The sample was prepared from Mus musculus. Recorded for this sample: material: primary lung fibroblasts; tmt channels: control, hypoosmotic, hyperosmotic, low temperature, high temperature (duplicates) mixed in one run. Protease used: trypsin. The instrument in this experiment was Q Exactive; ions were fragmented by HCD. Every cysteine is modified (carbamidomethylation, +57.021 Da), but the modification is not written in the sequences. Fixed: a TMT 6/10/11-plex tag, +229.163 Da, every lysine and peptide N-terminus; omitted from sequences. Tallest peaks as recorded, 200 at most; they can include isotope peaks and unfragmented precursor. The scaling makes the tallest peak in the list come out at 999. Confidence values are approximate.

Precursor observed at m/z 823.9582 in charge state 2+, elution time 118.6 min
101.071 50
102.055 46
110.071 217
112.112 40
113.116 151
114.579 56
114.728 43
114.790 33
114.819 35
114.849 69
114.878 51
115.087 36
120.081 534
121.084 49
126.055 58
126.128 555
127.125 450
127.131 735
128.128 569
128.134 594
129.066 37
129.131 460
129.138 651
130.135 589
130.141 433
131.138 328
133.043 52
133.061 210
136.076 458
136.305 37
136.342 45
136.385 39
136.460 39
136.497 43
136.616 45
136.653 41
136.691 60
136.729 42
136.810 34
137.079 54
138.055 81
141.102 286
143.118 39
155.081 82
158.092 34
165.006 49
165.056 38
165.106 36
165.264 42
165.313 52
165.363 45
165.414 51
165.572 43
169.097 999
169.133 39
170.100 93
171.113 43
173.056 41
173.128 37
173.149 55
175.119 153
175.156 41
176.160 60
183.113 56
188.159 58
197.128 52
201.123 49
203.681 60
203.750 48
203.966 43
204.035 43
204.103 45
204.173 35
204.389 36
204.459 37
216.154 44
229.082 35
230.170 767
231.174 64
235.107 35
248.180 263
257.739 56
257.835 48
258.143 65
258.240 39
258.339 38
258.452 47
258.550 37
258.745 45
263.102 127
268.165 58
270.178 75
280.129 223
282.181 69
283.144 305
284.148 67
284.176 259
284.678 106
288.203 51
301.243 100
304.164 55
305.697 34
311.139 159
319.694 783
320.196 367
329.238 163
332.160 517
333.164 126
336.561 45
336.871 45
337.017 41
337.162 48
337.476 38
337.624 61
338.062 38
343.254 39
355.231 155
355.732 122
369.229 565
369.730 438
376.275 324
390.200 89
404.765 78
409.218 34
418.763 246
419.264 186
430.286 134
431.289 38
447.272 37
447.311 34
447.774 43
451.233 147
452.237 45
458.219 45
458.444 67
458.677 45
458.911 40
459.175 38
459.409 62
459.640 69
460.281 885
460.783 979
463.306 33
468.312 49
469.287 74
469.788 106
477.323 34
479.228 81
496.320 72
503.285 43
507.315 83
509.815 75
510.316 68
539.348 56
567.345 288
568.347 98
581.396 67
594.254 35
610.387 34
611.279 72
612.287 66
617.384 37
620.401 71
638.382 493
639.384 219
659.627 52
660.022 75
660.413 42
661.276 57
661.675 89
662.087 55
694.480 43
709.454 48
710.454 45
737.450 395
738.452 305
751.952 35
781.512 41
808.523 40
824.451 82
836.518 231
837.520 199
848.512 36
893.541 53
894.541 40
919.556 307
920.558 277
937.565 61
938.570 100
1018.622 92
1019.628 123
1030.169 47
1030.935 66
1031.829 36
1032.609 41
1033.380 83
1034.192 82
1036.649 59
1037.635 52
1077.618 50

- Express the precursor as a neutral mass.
  1645.902 Da, found by subtracting 1.00728 from the m/z and multiplying the difference by 2.

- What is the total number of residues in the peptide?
  The peptide is 13 residues long.

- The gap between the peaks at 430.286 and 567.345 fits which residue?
  The residue mass of histidine (H) is 137.059, which matches the gap of 137.059.

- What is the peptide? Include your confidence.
  VTHAVVTVPAYFN [almost certain]

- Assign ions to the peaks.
  110.071: immonium H, 120.081: immonium F, 121.084: immonium F 13C, 126.128: reporter ion, 127.125: reporter ion, 127.131: reporter ion, 128.128: reporter ion, 128.134: reporter ion, 129.131: reporter ion, 129.138: reporter ion, 130.135: reporter ion, 130.141: reporter ion, 131.138: reporter ion, 133.061: y1, 136.076: immonium Y, 230.170: tag ion, 231.174: tag ion 13C, 263.102: y2-NH3, 268.165: int VPA, 270.178: int AVV, 280.129: y2, 301.243: a1, 329.238: b1, 332.160: int PAY, 333.164: int PAY 13C, 409.218: int THAV, 418.763: b6 2+, 419.264: b6 2+ 13C, 430.286: b2, 431.289: b2 13C, 460.281: b7-H2O 2+, 460.783: b7-H2O 2+ 13C, 469.287: b7 2+, 479.228: int PAYF, 509.815: b8-H2O 2+, 510.316: b8-H2O 2+ 13C, 539.348: a3, 567.345: b3, 568.347: b3 13C, 594.254: y5-NH3, 610.387: a4, 611.279: y5, 638.382: b4, 639.384: b4 13C, 709.454: a5, 710.454: a5 13C, 737.450: b5, 738.452: b5 13C, 808.523: a6, 836.518: b6, 837.520: b6 13C, 919.556: b7-H2O, 920.558: b7-H2O 13C, 937.565: b7, 1018.622: b8-H2O

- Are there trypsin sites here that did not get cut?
  None present.

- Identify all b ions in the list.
  b1, b2, b3, b4, b5, b6 and b7.

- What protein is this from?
  Endoplasmic reticulum chaperone BiP (Hspa5, P20029), residues 166 to 178.

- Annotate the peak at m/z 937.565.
  Ion: b7. m/z: 937.565. Corresponds to the first 7 residues (VTHAVVT), charge 1+.